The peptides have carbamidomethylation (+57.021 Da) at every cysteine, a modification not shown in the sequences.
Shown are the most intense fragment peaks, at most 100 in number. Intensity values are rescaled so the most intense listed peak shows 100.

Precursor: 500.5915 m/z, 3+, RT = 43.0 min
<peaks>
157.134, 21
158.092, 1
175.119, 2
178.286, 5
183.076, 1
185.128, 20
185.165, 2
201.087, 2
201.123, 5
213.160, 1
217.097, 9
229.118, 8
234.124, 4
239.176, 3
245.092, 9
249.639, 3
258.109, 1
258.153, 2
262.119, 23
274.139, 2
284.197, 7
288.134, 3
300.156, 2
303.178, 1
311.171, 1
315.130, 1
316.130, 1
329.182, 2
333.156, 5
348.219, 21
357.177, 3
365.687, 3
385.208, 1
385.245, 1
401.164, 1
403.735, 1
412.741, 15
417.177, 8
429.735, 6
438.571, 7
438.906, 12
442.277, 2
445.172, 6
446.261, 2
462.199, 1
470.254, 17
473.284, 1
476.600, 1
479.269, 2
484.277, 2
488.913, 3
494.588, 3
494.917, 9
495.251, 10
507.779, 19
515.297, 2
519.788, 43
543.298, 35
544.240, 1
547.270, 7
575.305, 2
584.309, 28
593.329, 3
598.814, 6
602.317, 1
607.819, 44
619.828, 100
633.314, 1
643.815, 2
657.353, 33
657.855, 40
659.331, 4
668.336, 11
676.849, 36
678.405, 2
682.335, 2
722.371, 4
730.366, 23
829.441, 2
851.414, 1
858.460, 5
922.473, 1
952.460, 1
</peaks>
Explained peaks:
m/z 175.119: y1 +R
m/z 442.277: y4 +PGL
m/z 348.219: y6++ +PR
m/z 412.741: y7++ +E
m/z 470.254: y8++ +D
m/z 519.788: y9++ +V
m/z 584.309: y10++ +E
m/z 619.828: y11++ +A
m/z 676.849: y12++ +N
m/z 262.119: b2 +FN
m/z 333.156: b3 +A
m/z 462.199: b4 +E
m/z 158.092: y1-NH3
m/z 678.405: y6-NH3
m/z 403.735: y7-H2O++
m/z 922.473: y8-NH3
m/z 575.305: y10-H2O++
m/z 668.336: y12-NH3++
m/z 245.092: b2-NH3
m/z 316.130: b3-NH3
m/z 445.172: b4-NH3
m/z 544.240: b5-NH3
m/z 234.124: a2
m/z 494.588: parent-H2O+++
m/z 494.917: parent-NH3+++
m/z 183.076: int(AE-H2O)
m/z 201.087: int(AE)
m/z 201.123: int(EV-CO)
m/z 229.118: int(EV)
m/z 300.156: int(AEV)
m/z 315.130: int(NAE)
m/z 495.251: parent-NH3+++ isotope
Possible identities:
#1 FNAEVDEPRPGLR [0.99]
Modified residues: none
Chemical formula: C65H102N20O21
Monoisotopic mass: 1498.7528 Da
Share of listed intensity explained: 50%
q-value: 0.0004
From protein: 3-mercaptopyruvate sulfurtransferase (sseA, P58388)
Residues: 180-192
Species: Escherichia coli
Order taken from the database: P8-R9, P10-L12
Probably mixed in: ALVEAGVKPCGLGAR, 3+, precursor 499.95. Ions: b2 185.128, b3 284.197, y3 303.178, y5 473.284, b5 484.277, y6 633.314, y7 730.366, y8 858.460

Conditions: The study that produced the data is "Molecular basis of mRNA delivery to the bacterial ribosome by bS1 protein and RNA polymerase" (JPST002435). Source organism: Escherichia coli. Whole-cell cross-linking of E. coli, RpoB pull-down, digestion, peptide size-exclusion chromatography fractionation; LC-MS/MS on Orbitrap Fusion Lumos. Sample details: fraction: peptide SEC fraction 11. Peptides were produced with trypsin as the protease. Mass spectrometer: Orbitrap Fusion Lumos.